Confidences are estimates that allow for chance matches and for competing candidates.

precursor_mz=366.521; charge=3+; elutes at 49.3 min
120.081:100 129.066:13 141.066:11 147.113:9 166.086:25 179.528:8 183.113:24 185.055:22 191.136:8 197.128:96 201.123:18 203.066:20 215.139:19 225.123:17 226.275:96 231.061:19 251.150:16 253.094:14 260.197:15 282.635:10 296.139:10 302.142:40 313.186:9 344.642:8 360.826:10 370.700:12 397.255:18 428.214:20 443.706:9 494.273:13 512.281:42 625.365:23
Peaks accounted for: 147.113 -> y1 +K, 260.197 -> y2 +L, 397.255 -> y3 +H, 512.281 -> y4 +D, 625.365 -> y5 +I, 313.186 -> y5 2+, 370.700 -> y6 2+ +D, 428.214 -> y7 2+ +D, 494.273 -> y4-H2O, 225.123 -> b2-H2O, 215.139 -> a2
Proposed sequence: ELDDIDHLK (prob. 99%)
Calculated mass: 1096.5401 Da
Share of listed intensity explained: 25%
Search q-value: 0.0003
Source protein: DNA-directed RNA polymerase subunit beta N-terminal section (rpoB1, Q8HTL6)
Taxon: Chlamydomonas reinhardtii
Stretches of unproven order: E1-L2

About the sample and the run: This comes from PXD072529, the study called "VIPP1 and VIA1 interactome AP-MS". Species listed for the study: Synechocystis sp. PCC 6803 and Chlamydomonas reinhardtii. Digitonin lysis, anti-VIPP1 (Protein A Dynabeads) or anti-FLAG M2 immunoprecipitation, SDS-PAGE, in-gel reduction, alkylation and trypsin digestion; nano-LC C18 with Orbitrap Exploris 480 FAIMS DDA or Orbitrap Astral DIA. Peptides were generated by digestion with trypsin. Fragmentation was carried out by HCD.